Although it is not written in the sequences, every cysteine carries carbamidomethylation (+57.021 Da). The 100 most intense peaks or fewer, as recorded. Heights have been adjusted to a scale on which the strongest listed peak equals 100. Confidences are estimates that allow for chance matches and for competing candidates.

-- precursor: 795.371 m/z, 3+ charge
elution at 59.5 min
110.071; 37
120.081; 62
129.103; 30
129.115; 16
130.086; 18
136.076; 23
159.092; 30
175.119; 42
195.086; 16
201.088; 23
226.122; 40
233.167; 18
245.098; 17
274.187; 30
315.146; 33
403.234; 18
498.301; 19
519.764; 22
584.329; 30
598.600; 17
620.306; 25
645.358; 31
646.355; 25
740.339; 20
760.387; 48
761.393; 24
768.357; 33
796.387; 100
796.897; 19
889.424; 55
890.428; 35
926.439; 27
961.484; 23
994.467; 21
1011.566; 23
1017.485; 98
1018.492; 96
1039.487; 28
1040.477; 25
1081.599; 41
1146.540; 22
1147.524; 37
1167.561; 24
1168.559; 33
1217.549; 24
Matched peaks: 129.115 -> imm R | 159.092 -> imm W | 175.119 -> y1 | 201.088 -> int AE | 274.187 -> y2 | 315.146 -> b3 | 403.234 -> y3 | 498.301 -> y4-H2O | 584.329 -> b5 | 645.358 -> y5 | 760.387 -> y6 | 761.393 -> y6 iso1 | 889.424 -> y7 | 890.428 -> y7 iso1 | 1017.485 -> y9 | 1018.492 -> y9 iso1 | 1039.487 -> b10 | 1146.540 -> y10 | 1167.561 -> b11 | 1168.559 -> b11 iso1 | 1217.549 -> y11
Leading candidate: AGWLRPEDGGQAEGAEDELEVR
Estimated confidence: 99%
Molecular formula: C100H154N30O38; Monoisotopic mass: 2383.1040 Da; Explained intensity: 51%; Cleavages seen: 12 of 21; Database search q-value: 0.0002; Species: Homo sapiens; Residues whose order the peaks leave open: A1-W3, L4-R5, P6-G10, G14-A15, E18-L19

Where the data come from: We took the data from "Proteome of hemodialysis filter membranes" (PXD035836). The sample under study is from Homo sapiens. Recorded for this sample: material: hemodialysis membrane eluate; clinical group: end stage renal disease; treatment: hemodialysis; extract: chaotropic buffer elution; time: day 9; method: Orbitrap Exploris 480 with FAIMS. The proteins had been digested by trypsin. Fragmented by HCD.